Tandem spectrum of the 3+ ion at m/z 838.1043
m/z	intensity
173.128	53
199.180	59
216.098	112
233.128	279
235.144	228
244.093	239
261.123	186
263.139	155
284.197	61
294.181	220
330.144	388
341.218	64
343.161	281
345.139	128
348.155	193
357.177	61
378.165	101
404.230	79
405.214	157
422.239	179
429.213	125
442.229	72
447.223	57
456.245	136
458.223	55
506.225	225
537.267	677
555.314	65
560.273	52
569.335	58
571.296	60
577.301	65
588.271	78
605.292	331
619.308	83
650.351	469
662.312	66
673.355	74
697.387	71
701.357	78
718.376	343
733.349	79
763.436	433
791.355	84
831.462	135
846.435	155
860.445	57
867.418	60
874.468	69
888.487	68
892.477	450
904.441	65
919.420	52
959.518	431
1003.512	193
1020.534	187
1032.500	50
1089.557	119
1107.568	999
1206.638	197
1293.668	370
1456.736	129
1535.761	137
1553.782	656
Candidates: {"YVDQVIIGAPYSVSQELIDQFK": 0.99}
Mods: none; Molecular formula: C116H178N26O36; Monoisotopic mass: 2511.2897 Da; Error: +0.5 ppm; Matched intensity: 89%; Backbone bonds with an ion: 19 of 21; Precursor neutral mass: 2511.291 Da; Order taken from the database: Y1-V2, F21-K22
Fragment annotation: 216.098 (int. SQ), 233.128 (int. PY-CO), 235.144 (a2), 244.093 (int. DQ), 261.123 (int. PY), 263.139 (b2), 284.197 (int. IIG), 294.181 (y2), 330.144 (int. PYS-H2O), 341.218 (int. QVI), 343.161 (int. VDQ), 345.139 (int. SQE), 348.155 (int. PYS), 357.177 (int. IDQ), 378.165 (b3), 404.230 (y3-H2O), 405.214 (y3-NH3), 422.239 (y3), 442.229 (int. VDQV), 447.223 (int. PYSV), 456.245 (int. DQVI), 458.223 (int. SQEL), 506.225 (b4), 537.267 (y4), 577.301 (a5), 588.271 (b5-NH3), 605.292 (b5), 650.351 (y5), 662.312 (int. PYSVSQ), 701.357 (b6-NH3), 718.376 (b6), 763.436 (y6), 831.462 (b7), 874.468 (y7-H2O), 888.487 (b8), 892.477 (y7), 959.518 (b9), 1003.512 (y8-NH3), 1020.534 (y8), 1089.557 (y9-H2O), 1107.568 (y9), 1206.638 (y10), 1293.668 (y11), 1456.736 (y12), 1535.761 (y13-H2O), 1553.782 (y13)

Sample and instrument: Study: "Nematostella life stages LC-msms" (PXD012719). The sample is from Nematostella vectensis. Digestion protease: trypsin. Spectrometer: Q Exactive. Charge deconvolution was applied to those fragments whose charge was readable.